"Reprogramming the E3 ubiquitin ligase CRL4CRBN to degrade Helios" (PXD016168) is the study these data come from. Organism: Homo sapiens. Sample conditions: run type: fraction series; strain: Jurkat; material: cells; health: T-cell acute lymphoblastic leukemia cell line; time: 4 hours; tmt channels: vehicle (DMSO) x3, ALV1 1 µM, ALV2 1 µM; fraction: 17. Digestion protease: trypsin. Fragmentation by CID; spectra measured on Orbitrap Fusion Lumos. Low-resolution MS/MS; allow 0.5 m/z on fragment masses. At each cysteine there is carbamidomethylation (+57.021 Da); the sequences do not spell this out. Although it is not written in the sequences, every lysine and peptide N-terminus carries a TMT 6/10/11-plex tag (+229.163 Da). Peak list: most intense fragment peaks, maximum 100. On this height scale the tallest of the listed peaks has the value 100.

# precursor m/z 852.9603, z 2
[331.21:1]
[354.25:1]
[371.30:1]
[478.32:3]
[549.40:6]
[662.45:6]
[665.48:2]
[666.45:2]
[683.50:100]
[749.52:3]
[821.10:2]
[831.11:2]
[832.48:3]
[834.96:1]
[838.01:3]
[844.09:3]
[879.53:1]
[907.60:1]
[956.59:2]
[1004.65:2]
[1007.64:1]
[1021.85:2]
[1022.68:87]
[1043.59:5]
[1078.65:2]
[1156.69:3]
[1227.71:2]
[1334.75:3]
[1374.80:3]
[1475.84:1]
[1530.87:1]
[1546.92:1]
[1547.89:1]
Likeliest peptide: TFALSTGDPSQPVR
Reliability: 99%
Could also be: -
Modified residues: only the fixed ones
Error: +0.9 ppm
Matched intensity: 91%
Protein's organism: Homo sapiens
Precursor neutral mass: 1703.906 Da
Stretches of unproven order: T6-G7, P9-Q11, P12-V13
Marked peaks:
- 371.30: y3
- 478.32: b2
- 549.40: b3
- 662.45: b4
- 665.48: y6-H2O
- 683.50: y6
- 749.52: b5
- 832.48: b6-H2O
- 844.09: prec-H2O^2
- 907.60: b7
- 1004.65: b8-H2O
- 1022.68: b8
- 1043.59: y10
- 1156.69: y11
- 1227.71: y12
- 1334.75: b11
- 1374.80: y13
- 1530.87: b13